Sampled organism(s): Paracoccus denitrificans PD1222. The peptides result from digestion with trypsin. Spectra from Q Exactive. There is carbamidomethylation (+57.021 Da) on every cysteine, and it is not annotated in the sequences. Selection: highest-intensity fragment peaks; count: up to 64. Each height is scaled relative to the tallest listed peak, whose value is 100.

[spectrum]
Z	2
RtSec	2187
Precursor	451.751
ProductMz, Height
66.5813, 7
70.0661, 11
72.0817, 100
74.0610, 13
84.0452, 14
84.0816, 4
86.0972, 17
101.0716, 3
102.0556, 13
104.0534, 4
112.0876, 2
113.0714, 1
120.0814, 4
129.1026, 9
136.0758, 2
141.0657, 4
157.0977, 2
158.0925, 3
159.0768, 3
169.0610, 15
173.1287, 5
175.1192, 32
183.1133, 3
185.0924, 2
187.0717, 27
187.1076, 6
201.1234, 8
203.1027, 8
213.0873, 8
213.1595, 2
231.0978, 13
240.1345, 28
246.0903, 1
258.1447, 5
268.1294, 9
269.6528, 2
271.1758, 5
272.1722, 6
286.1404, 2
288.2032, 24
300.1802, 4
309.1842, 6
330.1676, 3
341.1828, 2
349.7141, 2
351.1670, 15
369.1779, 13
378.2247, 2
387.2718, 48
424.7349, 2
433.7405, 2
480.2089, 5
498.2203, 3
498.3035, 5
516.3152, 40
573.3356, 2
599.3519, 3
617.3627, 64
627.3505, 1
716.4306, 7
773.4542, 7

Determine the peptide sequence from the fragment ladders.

From precursor m/z 451.751 and charge 2+, the neutral mass comes to 901.487 Da.

The y ladder begins at 19.018 (water plus a proton) and is read from the C-terminus:
y1 175.1192: +156.1014 = R
y2 288.2032: +113.0840 = L/I
y3 387.2718: +99.0686 = V
y4 516.3152: +129.0434 = E
y5 617.3627: +101.0475 = T
y6 716.4306: +99.0679 = V
y7 773.4542: +57.0236 = G
End of the y ladder to MH+: 129.04 = E

Here is the b series, read from the N-terminus and starting from a proton (1.007):
b 187.0717: +186.0644 = perhaps W, or A + D, or E + G (order unknown)
b 286.1404: +99.0687 = V

The matching peptide is EGVTEVLR; 901.487 Da is its calculated mass. The steps do not tell L from I, so the letters chosen there are not shown by the ladders.

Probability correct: 0.99
Peak identities: 72.08: immonium V; 74.06: immonium T; 84.05: immonium E-H2O; 86.10: immonium L/I; 102.06: a1; 112.09: immonium R-NH3; 129.10: GV-CO internal; 157.10: GV internal; 158.09: y1-NH3; 159.08: a2; 169.06: b2-H2O; 173.13: VT-CO internal; 175.12: y1; 183.11: VT-H2O internal; 187.07: b2; 201.12: VT internal; 203.10: TE-CO internal; 213.09: TE-H2O internal; 213.16: VL internal; 231.10: TE internal; 258.14: a3; 268.13: b3-H2O; 271.18: y2-NH3; 286.14: b3; 288.20: y2; 300.18: y5-H2O++; 309.18: y5++; 330.17: VTE internal; 349.71: y6-H2O++; 369.18: b4-H2O; 378.22: y7-H2O++; 387.27: y3; 498.22: b5-H2O; 498.30: y4-H2O; 516.32: y4; 599.35: y5-H2O; 617.36: y5; 716.43: y6; 773.45: y7